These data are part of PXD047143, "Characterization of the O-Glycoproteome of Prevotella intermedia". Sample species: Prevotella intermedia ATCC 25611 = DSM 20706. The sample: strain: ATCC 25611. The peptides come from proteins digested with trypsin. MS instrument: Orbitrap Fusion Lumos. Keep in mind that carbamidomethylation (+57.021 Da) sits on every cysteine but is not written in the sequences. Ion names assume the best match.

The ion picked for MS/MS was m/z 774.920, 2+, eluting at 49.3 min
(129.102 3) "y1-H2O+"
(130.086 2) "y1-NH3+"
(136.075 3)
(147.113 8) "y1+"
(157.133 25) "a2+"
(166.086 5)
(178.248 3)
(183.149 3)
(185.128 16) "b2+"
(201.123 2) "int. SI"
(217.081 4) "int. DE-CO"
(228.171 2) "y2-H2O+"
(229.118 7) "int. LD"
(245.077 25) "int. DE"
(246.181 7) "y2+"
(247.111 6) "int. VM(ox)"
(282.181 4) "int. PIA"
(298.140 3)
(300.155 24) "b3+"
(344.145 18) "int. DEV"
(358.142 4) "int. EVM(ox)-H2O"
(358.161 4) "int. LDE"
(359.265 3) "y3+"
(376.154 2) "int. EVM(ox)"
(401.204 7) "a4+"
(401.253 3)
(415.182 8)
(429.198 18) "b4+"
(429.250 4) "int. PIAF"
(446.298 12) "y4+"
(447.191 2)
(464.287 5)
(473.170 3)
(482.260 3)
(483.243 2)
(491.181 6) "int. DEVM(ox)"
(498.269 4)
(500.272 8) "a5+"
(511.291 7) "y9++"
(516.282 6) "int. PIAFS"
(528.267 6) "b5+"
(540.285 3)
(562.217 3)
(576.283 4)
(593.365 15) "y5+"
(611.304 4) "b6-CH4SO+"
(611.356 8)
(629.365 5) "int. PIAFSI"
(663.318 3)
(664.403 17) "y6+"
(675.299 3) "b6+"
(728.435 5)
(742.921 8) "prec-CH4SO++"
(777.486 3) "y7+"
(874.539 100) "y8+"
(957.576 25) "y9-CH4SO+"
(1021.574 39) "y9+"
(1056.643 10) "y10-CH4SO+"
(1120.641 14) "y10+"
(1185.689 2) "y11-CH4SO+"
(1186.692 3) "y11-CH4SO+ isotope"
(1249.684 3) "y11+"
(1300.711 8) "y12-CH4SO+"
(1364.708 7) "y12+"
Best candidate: ALDEVM(ox)PIAFSIVK (0.99)
Modified residues: oxidation on M6 | Protein's organism: Prevotella intermedia | Measured neutral mass: 1547.825 Da | Order not fixed by the main ion series: A1-L2